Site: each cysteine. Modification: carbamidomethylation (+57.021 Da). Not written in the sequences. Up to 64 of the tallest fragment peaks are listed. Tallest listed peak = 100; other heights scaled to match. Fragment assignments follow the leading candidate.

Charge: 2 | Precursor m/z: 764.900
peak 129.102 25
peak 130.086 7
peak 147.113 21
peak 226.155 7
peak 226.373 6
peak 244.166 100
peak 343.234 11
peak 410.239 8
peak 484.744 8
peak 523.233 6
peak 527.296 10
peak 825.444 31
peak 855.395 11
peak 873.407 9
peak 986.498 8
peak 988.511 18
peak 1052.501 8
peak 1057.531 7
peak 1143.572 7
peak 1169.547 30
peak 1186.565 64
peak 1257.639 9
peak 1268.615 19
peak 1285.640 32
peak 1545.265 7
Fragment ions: {"y(2)": 244.166, "b(11)": 1186.565, "b(12)": 1285.640, "b(11)-NH3": 1169.547, "y(1)-H2O": 129.102, "y(1)": 147.113, "b(12)-NH3": 1268.615, "b(8)-H2O": 855.395, "y(3)": 343.234, "b(4)": 527.296, "b(8)": 873.407, "a(12)": 1257.639, "b(9)-H2O++": 484.744, "b(9)": 986.498, "y(2)-H2O": 226.155, "b(10)": 1057.531, "y(1)-NH3": 130.086}
Proposed peptides:
1) [Carbamyl]-RLVDSDGSLAEVPK 0.75
2) another sequence or form 0.25
Observed mass: 1527.785 Da

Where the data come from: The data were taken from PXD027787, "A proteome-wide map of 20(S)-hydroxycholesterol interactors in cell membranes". The sample was obtained from Mus musculus. Experimental condition: strain: NIH3T3; material: cell lysate; extract: biotinylated 20(S)-hydroxycholesterol probe pulldown. Digestion enzyme: trypsin. Method used for fragmentation: HCD.